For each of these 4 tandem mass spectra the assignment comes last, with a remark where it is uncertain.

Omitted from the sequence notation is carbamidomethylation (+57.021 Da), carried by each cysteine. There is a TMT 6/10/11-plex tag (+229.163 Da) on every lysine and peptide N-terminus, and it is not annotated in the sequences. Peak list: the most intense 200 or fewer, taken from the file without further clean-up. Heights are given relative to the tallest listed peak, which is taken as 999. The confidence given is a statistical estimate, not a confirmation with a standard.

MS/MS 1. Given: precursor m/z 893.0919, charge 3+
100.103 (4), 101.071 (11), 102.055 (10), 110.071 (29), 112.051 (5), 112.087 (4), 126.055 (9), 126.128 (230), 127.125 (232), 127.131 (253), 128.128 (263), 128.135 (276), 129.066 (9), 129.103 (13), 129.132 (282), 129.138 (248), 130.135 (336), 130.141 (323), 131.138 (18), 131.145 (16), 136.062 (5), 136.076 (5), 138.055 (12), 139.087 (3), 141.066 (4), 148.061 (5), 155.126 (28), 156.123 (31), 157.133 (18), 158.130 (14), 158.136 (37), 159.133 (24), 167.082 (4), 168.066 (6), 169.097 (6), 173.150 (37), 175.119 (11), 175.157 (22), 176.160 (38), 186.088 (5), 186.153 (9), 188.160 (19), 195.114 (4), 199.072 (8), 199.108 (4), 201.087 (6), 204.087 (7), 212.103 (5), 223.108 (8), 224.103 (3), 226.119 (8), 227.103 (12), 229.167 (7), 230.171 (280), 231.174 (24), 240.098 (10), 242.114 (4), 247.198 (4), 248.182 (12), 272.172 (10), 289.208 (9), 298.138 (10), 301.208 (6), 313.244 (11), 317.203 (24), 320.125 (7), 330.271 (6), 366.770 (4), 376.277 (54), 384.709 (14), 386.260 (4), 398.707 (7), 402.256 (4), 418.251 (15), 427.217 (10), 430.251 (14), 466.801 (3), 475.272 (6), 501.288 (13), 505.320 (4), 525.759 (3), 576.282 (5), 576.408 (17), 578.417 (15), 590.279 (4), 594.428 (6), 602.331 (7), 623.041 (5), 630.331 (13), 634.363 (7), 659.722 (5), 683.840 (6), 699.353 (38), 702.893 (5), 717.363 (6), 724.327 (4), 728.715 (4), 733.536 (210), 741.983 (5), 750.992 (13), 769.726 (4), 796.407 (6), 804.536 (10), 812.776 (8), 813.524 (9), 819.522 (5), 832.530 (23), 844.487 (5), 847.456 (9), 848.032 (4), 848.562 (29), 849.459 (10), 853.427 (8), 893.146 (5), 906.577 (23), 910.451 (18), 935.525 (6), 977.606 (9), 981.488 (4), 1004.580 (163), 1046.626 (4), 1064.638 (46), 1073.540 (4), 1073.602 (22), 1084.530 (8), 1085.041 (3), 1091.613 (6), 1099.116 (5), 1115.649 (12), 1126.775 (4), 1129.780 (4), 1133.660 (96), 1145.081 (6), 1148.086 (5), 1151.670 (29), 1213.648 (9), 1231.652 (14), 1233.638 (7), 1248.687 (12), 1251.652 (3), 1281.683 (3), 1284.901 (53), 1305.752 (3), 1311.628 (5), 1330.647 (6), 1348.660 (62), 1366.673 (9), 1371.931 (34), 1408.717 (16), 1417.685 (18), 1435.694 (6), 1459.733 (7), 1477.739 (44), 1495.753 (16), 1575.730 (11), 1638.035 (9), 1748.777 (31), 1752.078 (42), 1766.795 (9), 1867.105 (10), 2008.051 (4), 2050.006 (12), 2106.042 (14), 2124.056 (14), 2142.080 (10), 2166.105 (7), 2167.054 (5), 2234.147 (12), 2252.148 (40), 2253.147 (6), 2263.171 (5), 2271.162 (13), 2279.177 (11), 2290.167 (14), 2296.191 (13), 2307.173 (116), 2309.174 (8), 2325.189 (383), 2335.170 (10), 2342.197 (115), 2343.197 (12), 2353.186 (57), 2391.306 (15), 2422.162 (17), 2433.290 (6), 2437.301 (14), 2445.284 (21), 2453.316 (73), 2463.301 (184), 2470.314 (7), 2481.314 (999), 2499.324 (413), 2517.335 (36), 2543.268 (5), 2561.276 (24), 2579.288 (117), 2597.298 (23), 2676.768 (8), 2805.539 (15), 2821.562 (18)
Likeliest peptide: STGKGDS[+79.9663]CDS[+79.9663]SEDKK 95%
Ion assignments:
imm. E	102.055
reporter ion	126.128
reporter ion	127.125
reporter ion	127.131
reporter ion	128.128
reporter ion	128.135
reporter ion	129.132
reporter ion	129.138
reporter ion	130.135
reporter ion	130.141
reporter ion	131.138
reporter ion	131.145
tag ion	230.171
tag ion isotope	231.174
a1	289.208
b1	317.203
y1	376.277
b2	418.251
b3	475.272
y2	733.536
a4	804.536
b4	832.530
y3	848.562
y4	977.606
b6	1004.580
y5-H2O	1046.626
y5	1064.638
b7-H3PO4	1073.602
y6-H3PO4	1133.660
b8-H3PO4	1233.638
y7-H3PO4	1248.687
b9-H3PO4	1348.660
y8-H3PO4	1408.717
y9-H3PO4	1575.730

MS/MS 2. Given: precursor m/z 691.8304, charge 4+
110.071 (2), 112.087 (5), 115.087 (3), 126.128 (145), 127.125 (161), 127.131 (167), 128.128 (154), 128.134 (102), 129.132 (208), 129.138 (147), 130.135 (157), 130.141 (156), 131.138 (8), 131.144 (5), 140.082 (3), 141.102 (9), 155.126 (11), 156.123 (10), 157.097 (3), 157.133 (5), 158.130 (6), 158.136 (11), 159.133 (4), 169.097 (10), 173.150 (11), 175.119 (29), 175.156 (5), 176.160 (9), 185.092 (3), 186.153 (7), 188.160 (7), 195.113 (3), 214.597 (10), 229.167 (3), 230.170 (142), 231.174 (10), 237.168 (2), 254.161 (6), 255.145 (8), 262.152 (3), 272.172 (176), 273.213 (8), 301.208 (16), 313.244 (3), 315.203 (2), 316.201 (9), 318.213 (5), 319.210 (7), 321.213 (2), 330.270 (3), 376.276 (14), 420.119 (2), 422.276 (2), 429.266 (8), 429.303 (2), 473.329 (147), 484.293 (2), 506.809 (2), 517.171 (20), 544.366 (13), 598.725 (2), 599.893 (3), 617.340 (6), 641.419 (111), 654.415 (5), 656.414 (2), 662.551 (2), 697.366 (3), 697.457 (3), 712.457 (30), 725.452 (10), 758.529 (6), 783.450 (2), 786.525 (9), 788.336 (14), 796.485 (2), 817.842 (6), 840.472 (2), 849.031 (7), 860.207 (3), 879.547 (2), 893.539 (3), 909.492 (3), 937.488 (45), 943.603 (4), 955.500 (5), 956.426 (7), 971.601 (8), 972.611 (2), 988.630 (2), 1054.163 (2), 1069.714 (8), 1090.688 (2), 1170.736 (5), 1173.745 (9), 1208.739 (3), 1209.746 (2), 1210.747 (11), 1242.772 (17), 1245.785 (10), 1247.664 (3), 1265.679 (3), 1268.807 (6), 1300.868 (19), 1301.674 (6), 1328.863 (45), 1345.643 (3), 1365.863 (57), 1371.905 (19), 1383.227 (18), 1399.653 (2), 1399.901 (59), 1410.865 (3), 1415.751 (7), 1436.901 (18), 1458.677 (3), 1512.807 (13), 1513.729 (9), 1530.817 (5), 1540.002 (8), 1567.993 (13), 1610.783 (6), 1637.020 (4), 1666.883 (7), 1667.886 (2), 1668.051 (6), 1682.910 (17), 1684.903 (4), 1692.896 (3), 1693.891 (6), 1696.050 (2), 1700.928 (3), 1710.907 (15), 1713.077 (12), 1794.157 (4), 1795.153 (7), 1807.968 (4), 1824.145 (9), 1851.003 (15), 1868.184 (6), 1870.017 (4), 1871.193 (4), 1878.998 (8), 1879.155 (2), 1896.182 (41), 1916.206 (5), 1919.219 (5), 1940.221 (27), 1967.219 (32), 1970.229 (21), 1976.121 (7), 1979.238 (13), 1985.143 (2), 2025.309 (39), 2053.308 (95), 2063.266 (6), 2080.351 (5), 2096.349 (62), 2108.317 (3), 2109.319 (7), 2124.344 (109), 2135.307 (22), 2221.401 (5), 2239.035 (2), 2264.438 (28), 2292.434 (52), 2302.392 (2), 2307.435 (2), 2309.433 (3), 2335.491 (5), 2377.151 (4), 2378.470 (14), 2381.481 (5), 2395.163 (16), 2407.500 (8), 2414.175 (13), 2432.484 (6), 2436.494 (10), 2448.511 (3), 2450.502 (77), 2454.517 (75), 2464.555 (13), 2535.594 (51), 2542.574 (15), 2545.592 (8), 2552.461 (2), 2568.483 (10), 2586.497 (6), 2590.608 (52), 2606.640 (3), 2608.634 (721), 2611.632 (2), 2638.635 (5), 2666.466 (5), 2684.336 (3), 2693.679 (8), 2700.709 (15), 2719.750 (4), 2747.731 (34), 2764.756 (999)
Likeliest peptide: ACRPPGS[+79.9663]PGRAPPPTPAPSGCDPR 75%; or ACRPPGSPGRAPPPT[+79.9663]PAPSGCDPR 15%
Ion assignments, assuming the first:
imm. R-NH3	112.087
reporter ion	126.128
reporter ion	127.125
reporter ion	127.131
reporter ion	128.128
reporter ion	128.134
reporter ion	129.132
reporter ion	129.138
reporter ion	130.135
reporter ion	130.141
reporter ion	131.138
reporter ion	131.144
y1	175.119
tag ion	230.170
tag ion isotope	231.174
y2-H2O	254.161
y2-NH3	255.145
y2	272.172
a1	273.213
b1	301.208
b3	617.340
b4-NH3	697.366
y7	788.336
b7-H3PO4	937.488
y9	956.426
b10-H3PO4	1247.664
b10	1345.643
b11-NH3	1399.653
b12-H3PO4	1415.751
b13-H3PO4	1512.807
b12	1513.729
b13	1610.783
b15-H3PO4	1710.907
b16-H3PO4	1807.968
b17-H3PO4	1878.998
b22-H3PO4	2395.163

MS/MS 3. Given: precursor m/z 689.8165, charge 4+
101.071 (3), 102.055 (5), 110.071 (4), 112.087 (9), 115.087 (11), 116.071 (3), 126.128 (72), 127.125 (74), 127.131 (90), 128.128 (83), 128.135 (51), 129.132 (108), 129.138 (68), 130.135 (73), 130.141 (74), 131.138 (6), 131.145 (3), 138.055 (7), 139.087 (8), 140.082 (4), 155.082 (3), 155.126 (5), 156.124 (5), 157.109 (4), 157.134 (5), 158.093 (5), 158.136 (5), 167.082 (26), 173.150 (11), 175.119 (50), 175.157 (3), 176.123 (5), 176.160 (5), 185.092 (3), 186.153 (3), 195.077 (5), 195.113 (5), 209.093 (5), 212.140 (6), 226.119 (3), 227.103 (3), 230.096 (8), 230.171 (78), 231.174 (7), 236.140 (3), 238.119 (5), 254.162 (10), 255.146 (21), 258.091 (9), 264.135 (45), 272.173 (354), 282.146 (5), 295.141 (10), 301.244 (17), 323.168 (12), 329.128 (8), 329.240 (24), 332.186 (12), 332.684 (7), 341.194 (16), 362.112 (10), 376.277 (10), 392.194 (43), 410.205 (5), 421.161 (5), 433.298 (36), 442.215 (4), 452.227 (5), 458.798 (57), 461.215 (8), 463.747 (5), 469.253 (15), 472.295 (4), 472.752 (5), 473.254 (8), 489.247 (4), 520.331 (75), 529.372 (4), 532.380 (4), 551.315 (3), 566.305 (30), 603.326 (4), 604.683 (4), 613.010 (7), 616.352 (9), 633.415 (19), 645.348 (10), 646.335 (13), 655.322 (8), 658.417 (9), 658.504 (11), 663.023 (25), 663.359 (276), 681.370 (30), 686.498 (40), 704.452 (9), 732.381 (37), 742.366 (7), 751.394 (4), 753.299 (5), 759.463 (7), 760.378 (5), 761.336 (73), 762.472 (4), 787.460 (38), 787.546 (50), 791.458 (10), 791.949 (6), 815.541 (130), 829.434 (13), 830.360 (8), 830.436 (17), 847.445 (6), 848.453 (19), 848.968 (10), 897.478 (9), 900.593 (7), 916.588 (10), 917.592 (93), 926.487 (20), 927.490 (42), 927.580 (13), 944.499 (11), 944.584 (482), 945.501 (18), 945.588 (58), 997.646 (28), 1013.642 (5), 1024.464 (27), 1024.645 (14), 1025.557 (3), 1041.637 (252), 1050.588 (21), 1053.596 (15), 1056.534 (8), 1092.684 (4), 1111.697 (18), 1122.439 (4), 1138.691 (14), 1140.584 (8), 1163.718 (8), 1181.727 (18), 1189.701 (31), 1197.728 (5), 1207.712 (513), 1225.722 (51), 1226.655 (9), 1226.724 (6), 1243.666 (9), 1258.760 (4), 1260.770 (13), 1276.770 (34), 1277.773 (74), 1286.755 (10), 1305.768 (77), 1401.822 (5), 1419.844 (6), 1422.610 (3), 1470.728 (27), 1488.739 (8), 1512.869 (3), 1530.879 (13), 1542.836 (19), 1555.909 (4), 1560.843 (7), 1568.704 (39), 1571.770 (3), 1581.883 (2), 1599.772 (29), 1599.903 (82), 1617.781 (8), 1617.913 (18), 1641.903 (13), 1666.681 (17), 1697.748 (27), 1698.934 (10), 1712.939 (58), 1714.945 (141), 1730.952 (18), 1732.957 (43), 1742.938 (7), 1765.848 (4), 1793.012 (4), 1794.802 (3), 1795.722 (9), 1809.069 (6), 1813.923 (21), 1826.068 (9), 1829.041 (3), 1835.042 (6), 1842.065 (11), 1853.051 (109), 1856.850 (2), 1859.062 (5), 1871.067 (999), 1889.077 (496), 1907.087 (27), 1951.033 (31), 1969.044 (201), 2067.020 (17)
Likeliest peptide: KRS[+79.9663]DDS[+79.9663]DEDEPCAISGK 90%
Ion assignments:
imm. E	102.055
imm. R-NH3	112.087
reporter ion	126.128
reporter ion	127.125
reporter ion	127.131
reporter ion	128.128
reporter ion	128.135
reporter ion	129.132
reporter ion	129.138
reporter ion	130.135
reporter ion	130.141
reporter ion	131.138
reporter ion	131.145
tag ion	230.171
tag ion isotope	231.174
y1	376.277
y2	433.298
y3	520.331
y4	633.415
y5	704.452
b4-H3PO4	927.580
b4	1025.557
b5	1140.584
b7	1422.610
b9-H3PO4	1568.704
b9	1666.681
b10-H3PO4	1697.748
b11-H3PO4	1794.802
b10	1795.722

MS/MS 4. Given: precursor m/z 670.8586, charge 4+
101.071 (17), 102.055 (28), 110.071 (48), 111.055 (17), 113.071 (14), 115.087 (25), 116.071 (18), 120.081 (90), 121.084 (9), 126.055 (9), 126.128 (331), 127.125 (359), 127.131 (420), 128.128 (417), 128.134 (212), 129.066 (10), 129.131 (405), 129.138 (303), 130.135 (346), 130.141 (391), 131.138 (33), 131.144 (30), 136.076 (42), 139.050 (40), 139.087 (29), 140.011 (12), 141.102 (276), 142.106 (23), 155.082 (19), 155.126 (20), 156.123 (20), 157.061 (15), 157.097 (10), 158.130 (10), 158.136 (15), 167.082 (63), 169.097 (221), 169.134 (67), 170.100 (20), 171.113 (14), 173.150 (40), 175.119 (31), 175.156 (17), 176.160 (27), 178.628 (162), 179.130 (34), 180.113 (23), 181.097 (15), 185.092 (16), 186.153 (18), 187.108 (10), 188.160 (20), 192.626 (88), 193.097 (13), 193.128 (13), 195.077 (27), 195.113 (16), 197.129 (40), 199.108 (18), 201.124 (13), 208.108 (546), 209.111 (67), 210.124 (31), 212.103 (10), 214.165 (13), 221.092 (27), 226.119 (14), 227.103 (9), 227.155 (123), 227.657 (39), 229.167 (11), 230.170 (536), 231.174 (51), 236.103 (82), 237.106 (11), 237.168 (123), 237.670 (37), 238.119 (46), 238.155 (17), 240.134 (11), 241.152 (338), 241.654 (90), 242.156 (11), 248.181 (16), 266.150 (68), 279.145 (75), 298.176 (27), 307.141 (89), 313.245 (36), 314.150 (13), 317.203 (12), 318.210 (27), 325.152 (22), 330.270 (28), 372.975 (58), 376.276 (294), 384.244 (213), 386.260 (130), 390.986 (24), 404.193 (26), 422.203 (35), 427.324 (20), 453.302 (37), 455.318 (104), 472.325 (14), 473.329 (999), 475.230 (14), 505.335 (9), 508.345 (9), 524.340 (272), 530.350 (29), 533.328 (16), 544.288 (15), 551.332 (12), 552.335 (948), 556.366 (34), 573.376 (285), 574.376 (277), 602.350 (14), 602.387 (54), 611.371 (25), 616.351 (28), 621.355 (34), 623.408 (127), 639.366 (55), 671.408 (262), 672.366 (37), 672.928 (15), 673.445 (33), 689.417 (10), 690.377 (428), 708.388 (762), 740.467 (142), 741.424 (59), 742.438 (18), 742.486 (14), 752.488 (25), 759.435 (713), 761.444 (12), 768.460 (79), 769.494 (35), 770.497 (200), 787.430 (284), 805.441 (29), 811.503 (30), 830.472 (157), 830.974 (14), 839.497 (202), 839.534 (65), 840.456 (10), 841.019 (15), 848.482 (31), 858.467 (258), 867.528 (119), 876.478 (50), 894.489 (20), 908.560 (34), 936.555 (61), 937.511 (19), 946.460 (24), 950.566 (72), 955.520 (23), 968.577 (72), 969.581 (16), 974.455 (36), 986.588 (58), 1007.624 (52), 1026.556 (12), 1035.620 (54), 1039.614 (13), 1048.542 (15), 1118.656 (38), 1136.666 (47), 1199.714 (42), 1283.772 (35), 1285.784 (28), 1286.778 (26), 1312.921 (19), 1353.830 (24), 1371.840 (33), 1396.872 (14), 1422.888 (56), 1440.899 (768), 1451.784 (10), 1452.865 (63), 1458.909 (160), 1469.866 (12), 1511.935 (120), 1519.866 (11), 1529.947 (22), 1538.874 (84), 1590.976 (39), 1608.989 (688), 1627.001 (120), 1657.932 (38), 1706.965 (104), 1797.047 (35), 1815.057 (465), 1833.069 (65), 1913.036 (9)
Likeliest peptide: GPPASS[+79.9663]PAPAPKFS[+79.9663]PVTPK 99%
Ion assignments:
imm. F	120.081
imm. F isotope	121.084
reporter ion	126.128
reporter ion	127.125
reporter ion	127.131
reporter ion	128.128
reporter ion	128.134
reporter ion	129.131
reporter ion	129.138
reporter ion	130.135
reporter ion	130.141
reporter ion	131.138
reporter ion	131.144
PA-CO internal	141.102
PA-CO internal isotope	142.106
PA internal	169.097
PV-CO internal	169.134
PA internal isotope	170.100
TP-CO internal	171.113
TP-H2O internal	181.097
PP internal	195.113
PV internal	197.129
TP internal	199.108
VT internal	201.124
tag ion	230.170
tag ion isotope	231.174
y2^2+	237.168
y2^2+ isotope	237.670
APA internal	240.134
PPA internal	266.150
PVT internal	298.176
y1	376.276
b2	384.244
a3	453.302
y2-H2O	455.318
y2	473.329
KF internal	505.335
a4	524.340
b4	552.335
y3-H2O	556.366
PKF internal	602.387
a5	611.371
b5-H2O	621.355
PAPK internal	623.408
b5	639.366
y4	673.445
b6-H3PO4	708.388
y5-H2O	752.488
y5	770.497
b7-H3PO4	805.441
b8-H3PO4	876.478
a8	946.460
b8	974.455
y7-H3PO4	986.588
y9-H3PO4	1440.899
y10-H3PO4	1511.935
y9	1538.874
y11-H3PO4	1608.989
y11	1706.965

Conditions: Species sampled: Homo sapiens. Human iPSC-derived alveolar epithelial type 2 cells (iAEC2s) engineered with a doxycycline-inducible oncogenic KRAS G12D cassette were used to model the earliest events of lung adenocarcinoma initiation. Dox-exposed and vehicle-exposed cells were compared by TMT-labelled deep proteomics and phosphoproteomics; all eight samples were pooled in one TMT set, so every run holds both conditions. Protein digestion was performed with trypsin. Measured on Q Exactive HF-X. The peak lists were processed by MaxQuant, which moves fragments of known charge to their 1+ m/z.